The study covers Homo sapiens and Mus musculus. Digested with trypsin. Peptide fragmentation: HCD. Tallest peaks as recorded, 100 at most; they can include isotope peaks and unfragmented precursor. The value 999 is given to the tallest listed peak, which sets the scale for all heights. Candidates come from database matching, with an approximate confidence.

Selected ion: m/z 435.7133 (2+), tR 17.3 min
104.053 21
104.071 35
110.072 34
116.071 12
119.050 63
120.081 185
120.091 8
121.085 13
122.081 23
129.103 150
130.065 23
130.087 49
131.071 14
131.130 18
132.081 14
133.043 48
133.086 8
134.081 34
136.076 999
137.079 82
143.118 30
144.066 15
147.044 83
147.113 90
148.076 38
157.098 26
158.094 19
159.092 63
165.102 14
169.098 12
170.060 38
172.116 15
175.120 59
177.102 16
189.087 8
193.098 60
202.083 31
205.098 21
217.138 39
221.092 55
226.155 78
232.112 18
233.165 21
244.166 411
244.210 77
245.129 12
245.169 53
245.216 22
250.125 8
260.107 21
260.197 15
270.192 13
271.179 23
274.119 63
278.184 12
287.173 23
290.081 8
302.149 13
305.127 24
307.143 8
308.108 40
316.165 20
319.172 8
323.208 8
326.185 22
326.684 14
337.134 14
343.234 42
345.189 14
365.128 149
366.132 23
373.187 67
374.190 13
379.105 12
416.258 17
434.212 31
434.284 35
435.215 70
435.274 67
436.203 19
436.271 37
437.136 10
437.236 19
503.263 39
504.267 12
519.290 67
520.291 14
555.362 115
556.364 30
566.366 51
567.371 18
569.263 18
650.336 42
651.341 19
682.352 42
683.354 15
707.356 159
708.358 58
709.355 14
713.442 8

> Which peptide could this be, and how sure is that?
YGFC[+57.0215]VPK [99%]

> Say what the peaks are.
y1	147.113
y2	244.166
y3	343.234
y4	503.263
y5	650.336
y6	707.356
b2	221.092
y1-18	129.103
y1-17	130.087
y2-18	226.155
a2	193.098
internal GF-28	177.102
internal GF	205.098
internal C[+57.0215]V-28	232.112
internal C[+57.0215]V	260.107
internal FC[+57.0215]	308.108
internal GFC[+57.0215]	365.128
immonium F	120.081
immonium C(cam)	133.043
immonium Y	136.076
immonium F 13C	121.085
immonium Y 13C	137.079
y2 13C	245.169
internal GFC[+57.0215] 13C	366.132
y4 13C	504.267
y5 13C	651.341
y6 13C	708.358
y6 13C2	709.355